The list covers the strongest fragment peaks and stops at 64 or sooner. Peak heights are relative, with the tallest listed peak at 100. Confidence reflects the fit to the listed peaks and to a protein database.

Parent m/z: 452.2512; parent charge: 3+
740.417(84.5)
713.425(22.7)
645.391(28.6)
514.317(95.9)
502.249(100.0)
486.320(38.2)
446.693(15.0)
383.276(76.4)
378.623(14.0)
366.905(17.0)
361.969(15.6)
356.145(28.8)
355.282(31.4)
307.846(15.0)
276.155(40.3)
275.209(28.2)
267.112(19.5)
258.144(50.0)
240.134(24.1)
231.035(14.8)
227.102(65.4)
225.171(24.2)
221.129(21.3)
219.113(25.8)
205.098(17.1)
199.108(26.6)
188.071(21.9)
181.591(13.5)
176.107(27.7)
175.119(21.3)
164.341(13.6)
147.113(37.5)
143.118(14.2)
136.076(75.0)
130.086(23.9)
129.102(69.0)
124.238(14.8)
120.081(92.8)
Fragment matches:
- 129.102: y(1)-H2O
- 130.086: y(1)-NH3
- 147.113: y(1)
- 258.144: y(2)-H2O
- 276.155: y(2)
- 355.282: a(3)
- 356.145: int(PEE)
- 383.276: b(3)
- 486.320: a(4)
- 502.249: y(4)
- 514.317: b(4)
- 740.417: b(6)
Candidate peptides:
1. RLLMPEIPEEK: 0.99
Mods: none
Precursor mass error: -0.6 ppm
Explained intensity: 49%
Backbone bonds with an ion: 6 of 10
Measured neutral mass: 1353.732 Da
Stretches of unproven order: R1-L3, P5-E6, P8-E9

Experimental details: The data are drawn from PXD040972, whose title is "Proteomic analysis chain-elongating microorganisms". Sample conditions: organism: Clostridium kluyveri-dominated enrichment culture; material: cell pellet; medium: mineral medium. Proteolysis: trypsin. Instrument used: Q Exactive. Fragmentation used: HCD.